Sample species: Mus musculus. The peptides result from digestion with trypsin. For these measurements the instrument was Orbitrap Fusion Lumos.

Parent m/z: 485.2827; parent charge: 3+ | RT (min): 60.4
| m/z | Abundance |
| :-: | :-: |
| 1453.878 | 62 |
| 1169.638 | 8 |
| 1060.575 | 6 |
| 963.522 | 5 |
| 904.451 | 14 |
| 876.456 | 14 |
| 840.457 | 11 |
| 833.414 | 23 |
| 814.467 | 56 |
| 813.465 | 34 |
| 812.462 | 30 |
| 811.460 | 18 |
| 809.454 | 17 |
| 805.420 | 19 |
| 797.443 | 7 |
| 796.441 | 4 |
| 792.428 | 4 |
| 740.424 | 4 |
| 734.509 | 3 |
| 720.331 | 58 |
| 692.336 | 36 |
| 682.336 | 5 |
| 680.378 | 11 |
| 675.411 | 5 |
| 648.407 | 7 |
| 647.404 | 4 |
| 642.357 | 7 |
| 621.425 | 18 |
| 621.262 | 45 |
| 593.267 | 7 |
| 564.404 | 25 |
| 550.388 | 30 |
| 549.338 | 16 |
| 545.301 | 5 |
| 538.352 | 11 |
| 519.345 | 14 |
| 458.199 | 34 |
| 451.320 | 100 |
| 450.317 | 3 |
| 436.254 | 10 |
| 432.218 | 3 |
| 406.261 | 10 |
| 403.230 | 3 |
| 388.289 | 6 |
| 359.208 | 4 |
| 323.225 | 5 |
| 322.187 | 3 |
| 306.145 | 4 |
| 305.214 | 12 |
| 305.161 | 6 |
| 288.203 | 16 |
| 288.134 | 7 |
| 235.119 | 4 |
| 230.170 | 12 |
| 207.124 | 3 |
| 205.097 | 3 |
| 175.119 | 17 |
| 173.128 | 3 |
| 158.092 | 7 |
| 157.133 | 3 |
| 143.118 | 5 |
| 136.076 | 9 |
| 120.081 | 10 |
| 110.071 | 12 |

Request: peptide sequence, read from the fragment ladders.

The precursor has m/z 485.2827 and charge 3+, which gives a neutral mass of 1452.826 Da.

The y-ion series, read from the C-terminus, with a start of 19.018 (water plus a proton):
y1 451.320: +432.302 = K(+304.21)
y2 550.388: +99.068 = V
y3 621.425: +71.037 = A
y4 734.509: +113.084 = L/I
Remaining mass between the last y ion and MH+: 719.32 = unidentified residues

The b series is read from the N-terminus and starts from a proton (1.007):
b? 458.199: +457.192 = unidentified residues
b? 621.262: +163.063 = Y
b? 720.331: +99.069 = V
b? 833.414: +113.083 = L/I
b? 904.451: +71.037 = A
How far from the last b ion to MH+ minus water? 531.37 = possibly K(+304.21) + V (order not shown)

Sequence with mass gaps: <gap 457.192>YVLAVK(+304.21). L = Leu or Ile.

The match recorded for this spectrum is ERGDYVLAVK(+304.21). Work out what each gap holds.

Gap 457.192 -> ERGD (457.192)
Its calculated mass is 1452.826 Da, and the precursor gives 1452.826.

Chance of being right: 98%
Peak identities: 451.320 y1; 550.388 y2; 621.425 y3; 734.509 y4; 458.199 b4; 621.262 b5; 720.331 b6; 833.414 b7; 904.451 b8; 593.267 a5; 692.336 a6; 805.420 a7; 876.456 a8; 136.076 Y immonium; 305.214 cleaved tag